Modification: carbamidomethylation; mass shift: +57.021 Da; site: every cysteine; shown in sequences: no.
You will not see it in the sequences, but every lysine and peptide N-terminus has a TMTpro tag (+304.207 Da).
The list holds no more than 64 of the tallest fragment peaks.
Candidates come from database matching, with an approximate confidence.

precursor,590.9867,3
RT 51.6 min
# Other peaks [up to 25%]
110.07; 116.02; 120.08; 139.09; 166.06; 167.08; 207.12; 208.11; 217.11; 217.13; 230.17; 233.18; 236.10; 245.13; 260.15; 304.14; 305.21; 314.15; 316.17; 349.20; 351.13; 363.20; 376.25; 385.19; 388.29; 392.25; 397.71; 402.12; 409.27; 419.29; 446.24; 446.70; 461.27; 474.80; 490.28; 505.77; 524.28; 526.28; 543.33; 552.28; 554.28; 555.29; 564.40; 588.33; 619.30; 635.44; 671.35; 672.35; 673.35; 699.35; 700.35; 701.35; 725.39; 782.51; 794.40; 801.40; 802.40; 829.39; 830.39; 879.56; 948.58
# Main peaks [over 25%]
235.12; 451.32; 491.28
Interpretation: ADPHS[+79.9663]PFAIK
Certainty: 0.99
PTMs: phosphorylation on S5
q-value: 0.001
Source protein: Paired box protein Pax-8 (PAX8, Q06710)
Protein positions: 299-308
Organism: Homo sapiens
Peptide ends: one end was not made by the enzyme
Order not shown by the fragments: none
Annotation: b2 491.28; int(PH) 235.12; y1 451.32; immonium F 120.08; y3 635.44; y2 564.40; y5 879.56; immonium H 110.07; y6-H3PO4 948.58; b3 588.33; y7-H3PO4 2+ 543.33; b1 376.25; y4 782.51; int(PHS[+79.9663]) 402.12; cleaved tag 305.21; b5-H3PO4 2+ 397.71; int(PH-CO) 207.12; int(PF-CO) 217.13; int(PFA) 316.17; b8-H3PO4 2+ 555.29; b6-H3PO4 2+ 446.24; int(PF) 245.13; b4 725.39; b4 2+ 363.20; b5 2+ 446.70; y6-H3PO4 2+ 474.80

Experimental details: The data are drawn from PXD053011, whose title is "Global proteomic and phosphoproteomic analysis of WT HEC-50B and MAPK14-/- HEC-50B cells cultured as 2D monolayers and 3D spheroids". Sample source (organism): Homo sapiens. Conditions of this sample: strain: HEC-50B; material: cells; time: 12 days culture; extract: phosphopeptides (Fe-NTA enrichment); mixed conditions: wild type and MAPK14 knockout, 2D monolayer and 3D spheroid; fraction: 3. The peptides come from proteins digested with trypsin. For these measurements the instrument was Orbitrap Exploris 480 and fragmentation was done by HCD.